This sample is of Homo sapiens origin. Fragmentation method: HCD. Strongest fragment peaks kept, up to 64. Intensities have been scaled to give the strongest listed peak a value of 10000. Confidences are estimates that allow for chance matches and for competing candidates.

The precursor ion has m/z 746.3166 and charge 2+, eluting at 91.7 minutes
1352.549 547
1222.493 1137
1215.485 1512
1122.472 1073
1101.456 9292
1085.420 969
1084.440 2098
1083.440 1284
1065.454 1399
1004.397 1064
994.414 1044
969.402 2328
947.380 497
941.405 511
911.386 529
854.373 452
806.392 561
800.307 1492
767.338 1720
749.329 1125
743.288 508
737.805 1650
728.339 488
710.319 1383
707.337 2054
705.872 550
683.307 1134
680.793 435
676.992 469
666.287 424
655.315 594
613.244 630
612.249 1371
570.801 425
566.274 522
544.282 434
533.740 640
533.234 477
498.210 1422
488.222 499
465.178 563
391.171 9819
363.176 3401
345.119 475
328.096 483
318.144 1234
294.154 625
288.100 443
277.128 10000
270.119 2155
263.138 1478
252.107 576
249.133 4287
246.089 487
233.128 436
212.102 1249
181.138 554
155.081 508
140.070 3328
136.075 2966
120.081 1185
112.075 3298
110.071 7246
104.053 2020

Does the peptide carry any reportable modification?
Yes, it bears acetylation on the N-terminus.

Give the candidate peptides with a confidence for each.
1. [Acetyl]-PHNPGFGMGGPMHN | 0.99

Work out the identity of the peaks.
270.119 y2
498.210 y4
612.249 y6
743.288 y7
800.307 y8
947.380 y9
1004.397 y10
1101.456 y11
1215.485 y12
1352.549 y13
140.070 b1
277.128 b2
391.171 b3
488.222 b4
749.329 b7
994.414 b10
1222.493 b12
252.107 y2-H2O
1084.440 y11-NH3
112.075 a1
249.133 a2
363.176 a3
737.805 precursor-NH3(2+)
155.081 internal PG
212.102 internal NP
246.089 internal GMG
104.053 immonium M
110.071 immonium H
120.081 immonium F

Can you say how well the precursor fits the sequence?
theoretical_mz=746.3164; error=+0.2 ppm.

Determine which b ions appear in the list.
b1, b2, b3, b4, b7, b10 and b12.

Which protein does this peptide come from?
Interleukin enhancer-binding factor 3 (ILF3, Q12906), residues 618 to 631.